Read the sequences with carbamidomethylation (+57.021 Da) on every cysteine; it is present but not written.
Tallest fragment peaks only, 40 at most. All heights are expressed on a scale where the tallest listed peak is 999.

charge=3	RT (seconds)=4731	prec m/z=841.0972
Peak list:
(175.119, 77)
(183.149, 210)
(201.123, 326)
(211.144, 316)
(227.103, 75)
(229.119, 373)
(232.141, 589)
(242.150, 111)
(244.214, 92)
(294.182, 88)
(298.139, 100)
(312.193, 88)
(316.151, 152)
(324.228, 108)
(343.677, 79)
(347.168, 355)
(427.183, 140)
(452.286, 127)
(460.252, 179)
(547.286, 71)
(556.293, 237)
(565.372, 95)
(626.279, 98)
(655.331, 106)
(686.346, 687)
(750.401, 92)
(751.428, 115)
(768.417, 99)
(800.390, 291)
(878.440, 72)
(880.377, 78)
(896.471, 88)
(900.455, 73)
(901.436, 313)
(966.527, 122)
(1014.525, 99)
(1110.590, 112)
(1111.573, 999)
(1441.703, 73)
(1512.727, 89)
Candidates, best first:
1. VESEPLIQLADNTPLTNPEIN[Deamidated]GR (secure)
Modifications: deamidation on N21
Molecular formula: C108H177N29O40
Calculated mass: 2520.2708 Da
Error: -0.4 ppm
Share of listed intensity explained: 90%
Cleavages seen: 16 of 22
Residues whose order the peaks leave open: V1-E2, E4-L6, D11-T13, P18-E19
Interpreted peaks: 175.119 y1 +R; 232.141 y2 +G; 347.168 y3 +N[Deamidated]; 460.252 y4 +I; 686.346 y6 +PE; 343.677 y6++; 800.390 y7 +N; 901.436 y8 +T; 1014.525 y9 +L; 1111.573 y10 +P; 556.293 y10++; 1441.703 y13 +DNT; 1512.727 y14 +A; 229.119 b2 +VE; 316.151 b3 +S; 655.331 b6 +EPL; 768.417 b7 +I; 896.471 b8 +Q; 547.286 y10-H2O++; 298.139 b3-H2O; 427.183 b4-H2O; 750.401 b7-H2O; 201.123 a2; 183.149 internal PL-CO; 211.144 internal PL; 227.103 internal EP; 242.150 internal IQ; 294.182 internal TPL-H2O; 312.193 internal TPL; 324.228 internal PLI; 452.286 internal PLIQ; 565.372 internal PLIQL

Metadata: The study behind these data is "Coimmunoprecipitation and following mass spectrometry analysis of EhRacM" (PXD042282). This sample is of Entamoeba histolytica HM-1:IMSS origin. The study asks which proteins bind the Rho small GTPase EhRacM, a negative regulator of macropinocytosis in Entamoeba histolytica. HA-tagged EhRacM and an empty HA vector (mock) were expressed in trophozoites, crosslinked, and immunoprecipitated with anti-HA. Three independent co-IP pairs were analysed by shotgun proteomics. Sample details: strain: HM-1:IMSS; material: trophozoites; genotype: HA-EhRacM overexpression; treatment: DSP crosslinking; medium: BIS medium; extract: anti-HA co-immunoprecipitation eluate. The protein sample was treated with trypsin for digestion. Instrument of acquisition: Orbitrap Fusion Lumos.